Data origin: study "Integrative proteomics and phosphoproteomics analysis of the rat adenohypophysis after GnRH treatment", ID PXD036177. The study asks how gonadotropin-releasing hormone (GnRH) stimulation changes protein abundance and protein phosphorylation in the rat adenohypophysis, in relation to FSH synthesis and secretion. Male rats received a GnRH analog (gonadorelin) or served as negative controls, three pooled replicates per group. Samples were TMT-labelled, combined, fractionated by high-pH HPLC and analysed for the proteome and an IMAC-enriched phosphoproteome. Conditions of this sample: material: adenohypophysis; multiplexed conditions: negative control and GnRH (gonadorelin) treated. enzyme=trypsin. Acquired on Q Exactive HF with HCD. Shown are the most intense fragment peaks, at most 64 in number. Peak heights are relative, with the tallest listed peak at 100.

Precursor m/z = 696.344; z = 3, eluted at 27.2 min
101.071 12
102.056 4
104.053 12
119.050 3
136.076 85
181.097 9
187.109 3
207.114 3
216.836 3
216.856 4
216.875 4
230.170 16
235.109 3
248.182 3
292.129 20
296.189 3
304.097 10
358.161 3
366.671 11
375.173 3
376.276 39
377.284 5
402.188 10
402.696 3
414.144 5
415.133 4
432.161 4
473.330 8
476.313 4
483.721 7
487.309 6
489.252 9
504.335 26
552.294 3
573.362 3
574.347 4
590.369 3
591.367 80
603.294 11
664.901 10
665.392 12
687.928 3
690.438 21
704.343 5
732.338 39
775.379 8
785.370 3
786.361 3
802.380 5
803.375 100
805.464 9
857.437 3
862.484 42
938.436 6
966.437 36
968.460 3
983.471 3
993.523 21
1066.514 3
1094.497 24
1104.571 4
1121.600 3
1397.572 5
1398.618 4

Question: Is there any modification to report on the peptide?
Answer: Yes, report a TMT 6/10/11-plex tag on the N-terminus and a TMT 6/10/11-plex tag on K15.

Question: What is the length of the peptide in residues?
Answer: The peptide is 15 residues long.

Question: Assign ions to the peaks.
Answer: 376.276 [y1]; 504.335 [y2]; 591.367 [y3]; 296.189 [y3^2]; 690.438 [y4]; 805.464 [y5]; 862.484 [y6]; 993.523 [y7]; 489.252 [b3]; 603.294 [b4]; 732.338 [b5]; 803.375 [b6]; 966.437 [b7]; 1094.497 [b8]; 487.309 [y2-NH3]; 573.362 [y3-H2O]; 574.347 [y3-NH3]; 552.294 [y8-H2O^2]; 785.370 [b6-H2O]; 704.343 [a5]; 775.379 [a6]; 187.109 [int. VS]; 207.114 [int. AY-CO]; 235.109 [int. AY]; 292.129 [int. YQ]; 304.097 [int. MGD]; 101.071 [imm(Q)]; 102.056 [imm(E)]; 104.053 [imm(M)]; 136.076 [imm(Y)]; 230.170 [intact tag]

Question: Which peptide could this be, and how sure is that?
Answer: [+229.1629]-SGDNEAYQMGDVSQK[+229.1629], almost certain